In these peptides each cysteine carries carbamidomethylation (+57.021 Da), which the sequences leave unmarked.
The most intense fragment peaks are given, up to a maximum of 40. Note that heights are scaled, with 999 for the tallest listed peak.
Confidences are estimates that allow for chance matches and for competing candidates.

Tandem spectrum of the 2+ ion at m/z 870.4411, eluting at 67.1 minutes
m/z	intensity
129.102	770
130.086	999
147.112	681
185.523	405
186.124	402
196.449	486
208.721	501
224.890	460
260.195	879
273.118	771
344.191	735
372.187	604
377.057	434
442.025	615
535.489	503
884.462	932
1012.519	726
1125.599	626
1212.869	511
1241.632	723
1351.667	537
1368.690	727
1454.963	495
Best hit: ASNVQDIQGHMEAVIK
Reliability: 0.90
Chemical formula: C73H122N22O25S
Explained intensity: 62%
Cleavages seen: 7 of 15
Protein: Neoverrucotoxin subunit beta-like (LOC115571480, A0A671Y352)
Position in protein: 158-173
Neutral mass: 1738.868 Da
Assignments:
129.102	770	y1-H2O
130.086	999	y1-NH3
147.112	681	y1
185.523	405	unassigned
186.124	402	unassigned
196.449	486	unassigned
208.721	501	unassigned
224.890	460	unassigned
260.195	879	y2
273.118	771	b3
344.191	735	a4
372.187	604	b4
377.057	434	unassigned
442.025	615	unassigned
535.489	503	unassigned
884.462	932	y8
1012.519	726	y9
1125.599	626	y10
1212.869	511	unassigned
1241.632	723	unassigned
1351.667	537	y12-NH3
1368.690	727	y12
1454.963	495	unassigned

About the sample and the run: The sample was prepared from Sparus aurata. Experimental condition: material: skin mucus; treatment: hypoxia. The proteins underwent trypsin digestion. Instrument used: Q Exactive.